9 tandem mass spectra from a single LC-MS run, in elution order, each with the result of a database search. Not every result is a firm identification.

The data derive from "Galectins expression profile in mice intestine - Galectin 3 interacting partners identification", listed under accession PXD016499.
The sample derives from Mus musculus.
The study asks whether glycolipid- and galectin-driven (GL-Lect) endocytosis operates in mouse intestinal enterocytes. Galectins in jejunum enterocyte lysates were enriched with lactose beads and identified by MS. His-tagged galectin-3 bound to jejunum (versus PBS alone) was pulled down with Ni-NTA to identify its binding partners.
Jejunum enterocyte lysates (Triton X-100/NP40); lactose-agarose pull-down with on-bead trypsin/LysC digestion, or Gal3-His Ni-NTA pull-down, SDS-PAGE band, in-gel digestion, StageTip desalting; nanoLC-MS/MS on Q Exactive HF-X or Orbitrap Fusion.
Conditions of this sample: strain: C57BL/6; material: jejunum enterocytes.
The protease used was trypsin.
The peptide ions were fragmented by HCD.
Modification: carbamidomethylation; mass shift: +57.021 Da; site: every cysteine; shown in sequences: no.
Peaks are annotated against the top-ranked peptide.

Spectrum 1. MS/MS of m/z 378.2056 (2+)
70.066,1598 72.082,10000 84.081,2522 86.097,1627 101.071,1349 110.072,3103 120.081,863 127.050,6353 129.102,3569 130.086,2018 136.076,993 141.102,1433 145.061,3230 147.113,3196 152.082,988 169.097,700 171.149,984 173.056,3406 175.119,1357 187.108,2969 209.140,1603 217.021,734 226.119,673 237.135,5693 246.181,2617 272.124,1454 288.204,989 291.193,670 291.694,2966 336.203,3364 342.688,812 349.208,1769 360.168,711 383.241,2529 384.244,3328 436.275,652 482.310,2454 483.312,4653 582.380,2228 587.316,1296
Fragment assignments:
86.097 → imm L/I
70.066 → imm P
141.102 → a2+
175.119 → y1+
587.316 → y5+
288.204 → y2+
342.688 → y6++
169.097 → b2+
Peptide: APSPDIR 50%; alternatively APPVSER 15%; alternatively something unlisted 35%
Precursor neutral mass: 754.397 Da

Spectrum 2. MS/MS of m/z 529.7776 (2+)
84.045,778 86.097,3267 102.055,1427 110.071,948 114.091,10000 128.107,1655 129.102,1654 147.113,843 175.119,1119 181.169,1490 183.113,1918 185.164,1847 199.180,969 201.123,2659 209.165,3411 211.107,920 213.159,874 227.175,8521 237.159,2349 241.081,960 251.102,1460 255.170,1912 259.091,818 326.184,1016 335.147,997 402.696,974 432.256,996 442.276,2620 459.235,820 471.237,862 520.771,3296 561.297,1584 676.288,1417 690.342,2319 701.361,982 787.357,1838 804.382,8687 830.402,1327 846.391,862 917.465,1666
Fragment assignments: nothing assigned
Peptide: unassigned
Precursor neutral mass: 1057.541 Da

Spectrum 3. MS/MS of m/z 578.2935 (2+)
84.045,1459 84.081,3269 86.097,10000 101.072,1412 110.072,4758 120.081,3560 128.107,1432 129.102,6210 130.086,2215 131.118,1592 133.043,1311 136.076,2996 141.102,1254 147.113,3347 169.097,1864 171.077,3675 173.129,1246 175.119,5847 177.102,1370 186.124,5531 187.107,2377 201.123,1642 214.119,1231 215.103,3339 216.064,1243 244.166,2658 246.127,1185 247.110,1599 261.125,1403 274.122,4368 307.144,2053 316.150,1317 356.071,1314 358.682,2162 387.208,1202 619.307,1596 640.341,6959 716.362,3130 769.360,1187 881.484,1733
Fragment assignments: nothing assigned
Peptide: no reliable match
Precursor neutral mass: 1154.572 Da

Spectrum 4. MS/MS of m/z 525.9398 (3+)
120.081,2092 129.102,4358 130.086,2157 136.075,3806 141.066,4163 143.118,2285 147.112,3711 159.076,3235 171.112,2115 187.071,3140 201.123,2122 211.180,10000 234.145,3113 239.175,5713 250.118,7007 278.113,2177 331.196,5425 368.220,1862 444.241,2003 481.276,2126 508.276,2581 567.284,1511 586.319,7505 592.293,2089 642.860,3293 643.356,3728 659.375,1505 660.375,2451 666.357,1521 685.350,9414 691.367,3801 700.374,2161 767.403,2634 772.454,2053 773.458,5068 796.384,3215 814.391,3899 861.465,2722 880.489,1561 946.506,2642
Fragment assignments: nothing assigned
Peptide: no confident match
Precursor neutral mass: 1574.798 Da

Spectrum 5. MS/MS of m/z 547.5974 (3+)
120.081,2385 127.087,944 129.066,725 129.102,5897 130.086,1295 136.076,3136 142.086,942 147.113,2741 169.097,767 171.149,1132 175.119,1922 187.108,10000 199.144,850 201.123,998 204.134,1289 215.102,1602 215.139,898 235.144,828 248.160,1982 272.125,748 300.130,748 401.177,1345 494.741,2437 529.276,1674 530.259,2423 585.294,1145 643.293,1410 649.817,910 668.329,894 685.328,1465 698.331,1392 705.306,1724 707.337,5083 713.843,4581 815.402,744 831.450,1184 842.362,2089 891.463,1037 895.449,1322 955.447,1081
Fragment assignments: nothing assigned
Peptide: no reliable match
Precursor neutral mass: 1639.770 Da

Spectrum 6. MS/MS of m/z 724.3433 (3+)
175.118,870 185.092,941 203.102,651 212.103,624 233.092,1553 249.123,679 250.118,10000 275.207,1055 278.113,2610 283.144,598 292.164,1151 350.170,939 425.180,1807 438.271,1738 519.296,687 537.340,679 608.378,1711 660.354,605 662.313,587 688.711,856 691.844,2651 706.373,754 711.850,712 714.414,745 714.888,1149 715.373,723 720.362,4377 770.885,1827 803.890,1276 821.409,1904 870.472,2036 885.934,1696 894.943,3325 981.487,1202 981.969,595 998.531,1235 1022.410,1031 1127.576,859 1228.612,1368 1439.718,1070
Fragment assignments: nothing assigned
Peptide: unidentified
Precursor neutral mass: 2170.008 Da

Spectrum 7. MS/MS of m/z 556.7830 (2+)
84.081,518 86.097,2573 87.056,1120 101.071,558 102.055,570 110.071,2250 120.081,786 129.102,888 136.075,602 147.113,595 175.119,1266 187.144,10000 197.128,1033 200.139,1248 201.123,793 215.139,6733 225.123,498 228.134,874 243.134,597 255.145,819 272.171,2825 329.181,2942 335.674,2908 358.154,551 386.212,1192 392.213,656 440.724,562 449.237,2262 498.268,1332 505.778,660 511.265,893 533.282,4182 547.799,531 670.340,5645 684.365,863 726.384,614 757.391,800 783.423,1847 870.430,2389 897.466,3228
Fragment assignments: nothing assigned
Peptide: unknown
Precursor neutral mass: 1111.551 Da

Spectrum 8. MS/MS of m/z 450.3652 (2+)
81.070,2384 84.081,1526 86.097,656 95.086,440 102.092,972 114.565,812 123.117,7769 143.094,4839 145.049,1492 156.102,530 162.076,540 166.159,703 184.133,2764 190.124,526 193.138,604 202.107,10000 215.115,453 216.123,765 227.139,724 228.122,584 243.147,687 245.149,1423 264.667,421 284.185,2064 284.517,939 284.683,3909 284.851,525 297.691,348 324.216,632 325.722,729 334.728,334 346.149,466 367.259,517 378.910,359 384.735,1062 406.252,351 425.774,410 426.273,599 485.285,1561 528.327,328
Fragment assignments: nothing assigned
Peptide: not identified
Precursor neutral mass: 898.716 Da

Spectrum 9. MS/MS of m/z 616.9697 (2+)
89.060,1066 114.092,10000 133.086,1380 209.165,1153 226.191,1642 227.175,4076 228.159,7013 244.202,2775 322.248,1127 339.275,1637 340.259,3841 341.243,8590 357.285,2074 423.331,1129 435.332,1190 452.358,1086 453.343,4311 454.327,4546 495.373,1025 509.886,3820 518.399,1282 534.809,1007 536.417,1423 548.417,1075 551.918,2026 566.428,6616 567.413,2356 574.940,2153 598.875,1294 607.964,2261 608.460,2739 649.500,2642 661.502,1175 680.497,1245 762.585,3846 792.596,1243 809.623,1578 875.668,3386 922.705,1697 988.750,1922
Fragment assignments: nothing assigned
Peptide: no confident match
Precursor neutral mass: 1231.925 Da